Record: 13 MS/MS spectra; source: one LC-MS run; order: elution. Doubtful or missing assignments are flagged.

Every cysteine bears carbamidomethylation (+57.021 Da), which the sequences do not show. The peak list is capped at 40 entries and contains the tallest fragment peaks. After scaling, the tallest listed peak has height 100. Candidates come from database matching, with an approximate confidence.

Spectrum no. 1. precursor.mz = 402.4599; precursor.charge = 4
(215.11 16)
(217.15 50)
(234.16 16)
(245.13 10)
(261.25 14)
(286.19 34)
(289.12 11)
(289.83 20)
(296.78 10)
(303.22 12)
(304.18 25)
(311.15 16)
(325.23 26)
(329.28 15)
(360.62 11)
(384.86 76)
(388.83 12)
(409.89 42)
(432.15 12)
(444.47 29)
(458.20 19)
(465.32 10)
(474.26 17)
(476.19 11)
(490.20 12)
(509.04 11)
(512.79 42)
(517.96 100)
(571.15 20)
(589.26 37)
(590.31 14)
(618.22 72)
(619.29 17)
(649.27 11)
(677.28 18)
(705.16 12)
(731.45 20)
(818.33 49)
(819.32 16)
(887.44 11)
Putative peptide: AGT(-h2o)SGVHGAPLGKEESK
Estimated probability: 0.50
Competing matches: AGTS(-h2o)GVHGAPLGKEESK (confidence 0.35)
Ion assignments for the leading candidate: {"234.16": "y2", "296.78": "b7^2+ or y8^3+", "325.23": "b8^2+", "360.62": "b9^2+", "384.86": "y11^3+", "444.47": "y8^2+", "474.26": "y4-18", "512.79": "y16^3+", "649.27": "b8", "677.28": "y6", "887.44": "y8"}

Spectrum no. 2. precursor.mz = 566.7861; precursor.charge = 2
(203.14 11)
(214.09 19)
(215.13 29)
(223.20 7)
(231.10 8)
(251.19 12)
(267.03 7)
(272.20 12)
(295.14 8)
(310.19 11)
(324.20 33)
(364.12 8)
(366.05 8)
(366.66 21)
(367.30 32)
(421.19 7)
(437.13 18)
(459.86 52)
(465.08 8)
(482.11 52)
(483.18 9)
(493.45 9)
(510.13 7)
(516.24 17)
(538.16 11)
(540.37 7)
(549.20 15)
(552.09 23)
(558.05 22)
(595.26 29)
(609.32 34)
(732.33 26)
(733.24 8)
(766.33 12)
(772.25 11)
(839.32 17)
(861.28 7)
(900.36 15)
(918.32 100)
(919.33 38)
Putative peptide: TIGEHLN(deam)GYK
Estimated probability: 0.99
Chemical formula: C50H77N13O17
Theoretical neutral mass: 1131.5560 Da
Bonds covered: 8 of 9
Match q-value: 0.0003
Ion assignments: {"215.13": "b2", "272.20": "b3", "310.19": "y2", "366.66": "y6^2+", "367.30": "y3", "459.86": "y8^2+", "465.08": "y4-17", "482.11": "y4", "483.18": "y4 isotope", "510.13": "a5", "516.24": "y9^2+", "538.16": "b5", "558.05": "p-18^2+", "595.26": "y5", "732.33": "y6", "733.24": "y6 isotope", "766.33": "b7", "861.28": "y7", "900.36": "y8-18", "918.32": "y8", "919.33": "y8 isotope"}

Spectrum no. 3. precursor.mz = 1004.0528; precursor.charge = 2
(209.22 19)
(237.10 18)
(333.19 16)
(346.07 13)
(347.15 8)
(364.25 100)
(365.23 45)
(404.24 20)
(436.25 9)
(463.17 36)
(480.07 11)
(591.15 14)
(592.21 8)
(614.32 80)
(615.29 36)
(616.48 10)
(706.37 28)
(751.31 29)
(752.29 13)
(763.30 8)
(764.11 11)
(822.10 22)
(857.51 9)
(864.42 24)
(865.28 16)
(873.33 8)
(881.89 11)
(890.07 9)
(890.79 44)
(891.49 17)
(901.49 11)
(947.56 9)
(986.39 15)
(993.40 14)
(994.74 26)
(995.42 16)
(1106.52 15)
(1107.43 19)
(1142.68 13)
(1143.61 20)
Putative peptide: LIHVQDGHLEIHPIAGTR selected as M+1
Estimated probability: 0.99
Chemical formula: C89H144N28O25
Theoretical neutral mass: 2005.0857 Da
Bonds covered: 13 of 17
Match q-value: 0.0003
Ion assignments: {"209.22": "b2-18", "333.19": "y3", "346.07": "b3-18", "364.25": "b3", "404.24": "y4", "463.17": "b4", "591.15": "b5", "614.32": "y6", "615.29": "y6 isotope", "706.37": "b6", "751.31": "y7", "752.29": "y7 isotope", "763.30": "b7", "822.10": "y15^2+", "864.42": "y8", "865.28": "y8 isotope", "890.79": "y16^2+", "993.40": "y9", "994.74": "p-18^2+", "1106.52": "y10", "1142.68": "b10"}

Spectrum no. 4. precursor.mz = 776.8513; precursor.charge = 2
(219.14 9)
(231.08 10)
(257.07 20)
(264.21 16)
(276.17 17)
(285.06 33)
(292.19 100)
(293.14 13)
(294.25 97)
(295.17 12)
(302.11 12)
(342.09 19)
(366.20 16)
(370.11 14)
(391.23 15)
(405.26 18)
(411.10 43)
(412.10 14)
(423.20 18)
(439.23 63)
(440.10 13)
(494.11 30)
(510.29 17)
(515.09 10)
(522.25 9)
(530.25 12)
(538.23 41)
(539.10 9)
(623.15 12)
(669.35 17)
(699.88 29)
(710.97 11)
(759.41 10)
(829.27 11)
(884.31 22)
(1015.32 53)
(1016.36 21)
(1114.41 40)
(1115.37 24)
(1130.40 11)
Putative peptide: PGHFVMCTEAEFK
Estimated probability: 0.99
Chemical formula: C69H101N17O20S2
Theoretical neutral mass: 1551.6850 Da
Bonds covered: 10 of 12
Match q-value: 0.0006
Ion assignments: {"264.21": "a3", "276.17": "y2-18", "292.19": "b3", "294.25": "y2", "405.26": "y3-18", "411.10": "a4", "423.20": "y3", "439.23": "b4", "440.10": "b4 isotope", "494.11": "y4", "510.29": "a5", "530.25": "b9^2+", "538.23": "b5", "539.10": "b5 isotope", "623.15": "y5", "669.35": "b6", "699.88": "y11^2+", "829.27": "b7", "884.31": "y7", "1015.32": "y8", "1016.36": "y8 isotope", "1114.41": "y9", "1115.37": "y9 isotope", "1130.40": "b10"}

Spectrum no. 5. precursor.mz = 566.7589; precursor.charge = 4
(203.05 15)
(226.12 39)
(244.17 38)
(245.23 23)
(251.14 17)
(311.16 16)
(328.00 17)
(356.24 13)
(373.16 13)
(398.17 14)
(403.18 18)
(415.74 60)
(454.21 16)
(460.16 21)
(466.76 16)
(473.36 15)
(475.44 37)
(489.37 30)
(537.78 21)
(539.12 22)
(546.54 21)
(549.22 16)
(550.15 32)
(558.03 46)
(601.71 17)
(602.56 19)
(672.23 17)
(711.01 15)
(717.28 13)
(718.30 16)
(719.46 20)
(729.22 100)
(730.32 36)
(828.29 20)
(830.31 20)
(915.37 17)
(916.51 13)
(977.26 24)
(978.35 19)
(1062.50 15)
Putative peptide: unidentified

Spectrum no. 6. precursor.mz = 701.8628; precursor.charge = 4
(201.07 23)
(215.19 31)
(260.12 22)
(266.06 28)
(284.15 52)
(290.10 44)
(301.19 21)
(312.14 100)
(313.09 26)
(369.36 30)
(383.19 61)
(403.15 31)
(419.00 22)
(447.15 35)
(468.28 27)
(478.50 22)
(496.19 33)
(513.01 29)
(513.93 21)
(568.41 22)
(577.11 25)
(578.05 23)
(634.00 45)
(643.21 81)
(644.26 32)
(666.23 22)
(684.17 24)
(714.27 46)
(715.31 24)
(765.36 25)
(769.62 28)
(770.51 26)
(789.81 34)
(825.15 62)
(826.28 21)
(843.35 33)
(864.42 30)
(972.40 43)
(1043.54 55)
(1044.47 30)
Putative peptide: LTHKGEVVCELPVDALAEEAPVYHK
Estimated probability: 0.99
Chemical formula: C125H198N32O39S
Theoretical neutral mass: 2803.4215 Da
Bonds covered: 16 of 24
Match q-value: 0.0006
Ion assignments: {"215.19": "b2", "266.06": "y2-18", "284.15": "y2", "383.19": "b7^2+", "447.15": "y3", "513.01": "b9^2+", "577.11": "b10^2+", "634.00": "b11^2+", "643.21": "y5", "644.26": "y5 isotope", "666.23": "b6", "714.27": "y6", "715.31": "y6 isotope", "765.36": "b7", "789.81": "b14^2+", "825.15": "b15^2+", "843.35": "y7", "864.42": "b8", "972.40": "y8", "1043.54": "y9", "1044.47": "y9 isotope"}

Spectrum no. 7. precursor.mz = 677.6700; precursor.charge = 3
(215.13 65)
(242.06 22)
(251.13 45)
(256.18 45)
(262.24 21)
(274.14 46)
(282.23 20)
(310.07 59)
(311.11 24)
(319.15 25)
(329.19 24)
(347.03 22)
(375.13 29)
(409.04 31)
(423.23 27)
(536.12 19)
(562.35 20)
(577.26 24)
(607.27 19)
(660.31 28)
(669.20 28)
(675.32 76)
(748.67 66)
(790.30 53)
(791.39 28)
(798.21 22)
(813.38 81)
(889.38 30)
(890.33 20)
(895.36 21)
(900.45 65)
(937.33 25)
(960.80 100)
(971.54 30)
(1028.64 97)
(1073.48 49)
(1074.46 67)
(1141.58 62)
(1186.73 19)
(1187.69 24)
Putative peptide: ASDYVN(deam)GHILAVDGGWLSR
Estimated probability: 0.90
Chemical formula: C90H135N25O29
Theoretical neutral mass: 2029.9858 Da
Bonds covered: 11 of 18
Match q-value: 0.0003
Ion assignments: {"262.24": "y2", "274.14": "b3", "375.13": "y3", "423.23": "b8^2+", "536.12": "b5 or b10^2+", "675.32": "y6", "748.67": "y14^2+", "790.30": "y7", "791.39": "y7 isotope", "798.21": "y15^2+", "889.38": "y8", "890.33": "y8 isotope", "937.33": "y17^2+", "1073.48": "y10", "1186.73": "y11"}

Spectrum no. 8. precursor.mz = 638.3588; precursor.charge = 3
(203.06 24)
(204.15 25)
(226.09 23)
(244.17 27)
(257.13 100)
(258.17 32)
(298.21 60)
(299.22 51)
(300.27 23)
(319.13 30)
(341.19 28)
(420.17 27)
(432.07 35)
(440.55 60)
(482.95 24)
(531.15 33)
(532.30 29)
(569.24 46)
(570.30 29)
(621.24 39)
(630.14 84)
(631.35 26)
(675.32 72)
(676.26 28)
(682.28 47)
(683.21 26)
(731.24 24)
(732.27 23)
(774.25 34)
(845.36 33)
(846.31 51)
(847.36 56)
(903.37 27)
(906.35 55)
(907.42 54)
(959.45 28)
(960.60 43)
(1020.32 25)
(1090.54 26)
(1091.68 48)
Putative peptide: K(but)QELLQSLEVGSVLDGK
Estimated probability: 0.80
Ion assignments: {"204.15": "y2", "319.13": "y3", "432.07": "y4", "531.15": "y5", "569.24": "b4", "675.32": "y7", "676.26": "y7 isotope", "682.28": "b5", "683.21": "b5 isotope", "774.25": "y8", "903.37": "y9"}

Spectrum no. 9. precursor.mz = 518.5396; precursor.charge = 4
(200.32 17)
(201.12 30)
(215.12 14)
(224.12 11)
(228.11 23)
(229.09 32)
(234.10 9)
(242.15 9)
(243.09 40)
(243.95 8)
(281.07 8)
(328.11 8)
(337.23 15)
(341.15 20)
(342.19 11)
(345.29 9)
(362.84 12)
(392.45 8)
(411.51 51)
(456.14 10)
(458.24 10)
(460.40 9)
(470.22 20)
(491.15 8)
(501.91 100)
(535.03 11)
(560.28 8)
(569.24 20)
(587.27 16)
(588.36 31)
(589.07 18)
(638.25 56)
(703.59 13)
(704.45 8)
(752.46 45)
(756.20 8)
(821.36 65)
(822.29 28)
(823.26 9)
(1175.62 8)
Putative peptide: NLIEVPMVGTT(-h2o)IPHEIIGR
Estimated probability: 0.45
Competing matches: NLIEVPMVGT(-h2o)TIPHEIIGR (confidence 0.45)
Ion assignments for the leading candidate: {"215.12": "y2-17", "228.11": "b2", "328.11": "y3-17", "341.15": "b3", "345.29": "y3", "362.84": "y6^2+", "411.51": "y7^2+", "458.24": "y4", "470.22": "b4", "501.91": "y14^3+", "560.28": "y10^2+ or b11-18^2+", "569.24": "b5 or b11^2+", "587.27": "y5", "588.36": "y11^2+", "638.25": "y12^2+", "703.59": "y13^2+", "821.36": "y7", "822.29": "y7 isotope", "1175.62": "y11"}

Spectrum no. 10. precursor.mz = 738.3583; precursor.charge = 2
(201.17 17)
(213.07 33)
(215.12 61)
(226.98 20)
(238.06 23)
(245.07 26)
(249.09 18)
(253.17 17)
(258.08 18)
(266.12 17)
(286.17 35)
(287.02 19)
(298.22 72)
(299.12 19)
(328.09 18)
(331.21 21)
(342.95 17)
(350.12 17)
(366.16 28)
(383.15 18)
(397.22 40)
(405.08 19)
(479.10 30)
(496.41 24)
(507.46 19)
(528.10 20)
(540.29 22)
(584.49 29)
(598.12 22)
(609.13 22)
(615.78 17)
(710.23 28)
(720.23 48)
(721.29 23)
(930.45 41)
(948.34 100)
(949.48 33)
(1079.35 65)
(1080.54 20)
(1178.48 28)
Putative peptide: AILVMPDT(-h2o)MSMER
Estimated probability: 0.10
Competing matches: AILVMPDTMSME(-h2o)R (confidence 0.10); AILVMPDTMS(-h2o)MER (confidence 0.10); AILVMPD(-h2o)TMSMER (confidence 0.10)
Ion assignments for the leading candidate: {"298.22": "b3", "397.22": "b4", "540.29": "y9^2+", "948.34": "y8", "949.48": "y8 isotope", "1079.35": "y9", "1080.54": "y9 isotope", "1178.48": "y10"}

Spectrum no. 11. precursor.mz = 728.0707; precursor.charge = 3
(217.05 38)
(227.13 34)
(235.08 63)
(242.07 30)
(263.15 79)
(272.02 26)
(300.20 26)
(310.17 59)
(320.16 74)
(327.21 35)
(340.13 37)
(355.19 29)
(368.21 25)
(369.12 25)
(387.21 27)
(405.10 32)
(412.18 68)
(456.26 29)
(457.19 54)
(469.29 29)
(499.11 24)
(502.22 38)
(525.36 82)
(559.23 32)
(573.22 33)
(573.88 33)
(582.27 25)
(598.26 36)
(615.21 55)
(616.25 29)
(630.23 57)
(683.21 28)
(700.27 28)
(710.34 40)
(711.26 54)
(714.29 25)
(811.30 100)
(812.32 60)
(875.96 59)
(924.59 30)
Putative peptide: FDGITYK(but)LHLIPSGIFYK
Estimated probability: 0.75
Ion assignments: {"235.08": "a2", "263.15": "b2", "310.17": "y2", "320.16": "b3", "457.19": "y3", "573.22": "b9^2+", "630.23": "b10^2+", "714.29": "y6", "811.30": "y7", "812.32": "y7 isotope", "875.96": "y14^2+", "924.59": "y8"}

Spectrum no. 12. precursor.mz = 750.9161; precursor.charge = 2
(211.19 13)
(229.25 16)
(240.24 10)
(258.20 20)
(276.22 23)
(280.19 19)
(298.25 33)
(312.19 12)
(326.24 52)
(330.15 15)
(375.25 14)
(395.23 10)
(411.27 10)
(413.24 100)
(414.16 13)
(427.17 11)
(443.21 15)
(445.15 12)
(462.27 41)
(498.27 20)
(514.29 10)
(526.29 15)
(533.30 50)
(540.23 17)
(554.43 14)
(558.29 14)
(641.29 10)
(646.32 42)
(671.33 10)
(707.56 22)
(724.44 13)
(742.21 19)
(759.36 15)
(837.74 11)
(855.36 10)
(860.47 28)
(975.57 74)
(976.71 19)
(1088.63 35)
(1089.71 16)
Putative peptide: SPLDIDTIIASVEK
Estimated probability: 0.99
Chemical formula: C66H113N15O24
Theoretical neutral mass: 1499.8083 Da
Bonds covered: 11 of 13
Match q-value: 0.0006
Ion assignments: {"258.20": "y2-18", "276.22": "y2", "280.19": "b3-18", "298.25": "b3", "375.25": "y3", "395.23": "b4-18", "413.24": "b4", "414.16": "b4 isotope", "445.15": "y4-17", "462.27": "y4", "498.27": "a5", "526.29": "b5", "533.30": "y5", "641.29": "b6", "646.32": "y6", "707.56": "y13^2+", "724.44": "b7-18", "742.21": "p-18^2+", "759.36": "y7", "855.36": "b8", "860.47": "y8", "975.57": "y9", "976.71": "y9 isotope", "1088.63": "y10", "1089.71": "y10 isotope"}

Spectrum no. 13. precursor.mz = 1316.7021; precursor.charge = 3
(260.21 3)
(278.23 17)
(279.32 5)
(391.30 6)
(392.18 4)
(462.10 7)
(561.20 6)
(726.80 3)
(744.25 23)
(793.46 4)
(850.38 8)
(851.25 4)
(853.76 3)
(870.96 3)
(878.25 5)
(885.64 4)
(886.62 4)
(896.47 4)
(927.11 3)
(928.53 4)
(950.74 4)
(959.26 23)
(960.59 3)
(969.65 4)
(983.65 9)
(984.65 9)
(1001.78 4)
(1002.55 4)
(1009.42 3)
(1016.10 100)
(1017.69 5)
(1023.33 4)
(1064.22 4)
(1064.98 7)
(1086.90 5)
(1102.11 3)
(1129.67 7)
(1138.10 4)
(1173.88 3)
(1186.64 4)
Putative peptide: MRELGM(ox)LTRPLGDVIAFLPPLASTAEELSEMVAIMK selected as M+2
Estimated probability: 0.45
Competing matches: M(ox)RELGMLTRPLGDVIAFLPPLASTAEELSEMVAIMK selected as M+2 (confidence 0.40)
Ion assignments for the leading candidate: {"278.23": "y2", "391.30": "y3", "462.10": "y4", "561.20": "y5", "744.25": "b13^2+", "793.46": "b14^2+", "850.38": "b15^2+", "885.64": "b16^2+", "959.26": "y18^2+ or b17^2+", "1064.22": "b19^2+"}

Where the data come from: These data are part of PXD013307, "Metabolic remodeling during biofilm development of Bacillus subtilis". The sample derives from Bacillus subtilis subsp. subtilis NCIB 3610 = ATCC 6051 = DSM 10. Cleaved with trypsin. The experiment used HCD for fragmentation. Fragment tolerance: 0.5 m/z.